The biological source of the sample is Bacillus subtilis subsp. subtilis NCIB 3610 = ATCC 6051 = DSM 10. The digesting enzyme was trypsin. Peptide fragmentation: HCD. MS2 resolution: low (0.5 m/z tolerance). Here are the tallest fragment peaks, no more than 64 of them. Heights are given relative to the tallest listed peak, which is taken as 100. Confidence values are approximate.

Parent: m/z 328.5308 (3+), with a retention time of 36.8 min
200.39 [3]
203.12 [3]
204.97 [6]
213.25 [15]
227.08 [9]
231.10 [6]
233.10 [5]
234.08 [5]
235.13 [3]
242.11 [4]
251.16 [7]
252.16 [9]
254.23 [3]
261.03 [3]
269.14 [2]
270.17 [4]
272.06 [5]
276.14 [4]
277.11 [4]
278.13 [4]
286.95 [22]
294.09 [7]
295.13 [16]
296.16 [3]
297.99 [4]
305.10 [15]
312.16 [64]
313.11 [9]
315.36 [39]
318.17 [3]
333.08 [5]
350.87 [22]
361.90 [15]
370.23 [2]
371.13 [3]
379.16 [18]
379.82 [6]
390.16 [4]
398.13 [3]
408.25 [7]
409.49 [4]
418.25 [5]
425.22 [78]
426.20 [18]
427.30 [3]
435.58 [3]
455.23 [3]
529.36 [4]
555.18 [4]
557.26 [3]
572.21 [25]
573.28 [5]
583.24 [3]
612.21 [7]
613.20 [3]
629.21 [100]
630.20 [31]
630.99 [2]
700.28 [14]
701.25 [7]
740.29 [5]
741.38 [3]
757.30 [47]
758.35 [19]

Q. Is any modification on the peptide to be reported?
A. None to report.

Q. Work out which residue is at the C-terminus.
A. Arginine, i.e. R.

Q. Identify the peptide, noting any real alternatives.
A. {"LLGAGFLHR": 0.99}

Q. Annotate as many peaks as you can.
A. 213.25 = y3++, 227.08 = b2, 286.95 = y4++, 294.09 = y2-H2O, 295.13 = y2-NH3, 312.16 = y2, 315.36 = y5++, 350.87 = y6++, 379.16 = y7++, 425.22 = y3, 426.20 = y3 isotope, 572.21 = y4, 573.28 = y4 isotope, 629.21 = y5, 630.20 = y5 isotope, 700.28 = y6, 701.25 = y6 isotope, 757.30 = y7, 758.35 = y7 isotope

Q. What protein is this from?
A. Uncharacterized HTH-type transcriptional regulator YhjH (yhjH, Q796S4), residues 89 to 97.

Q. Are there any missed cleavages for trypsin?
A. Zero missed sites.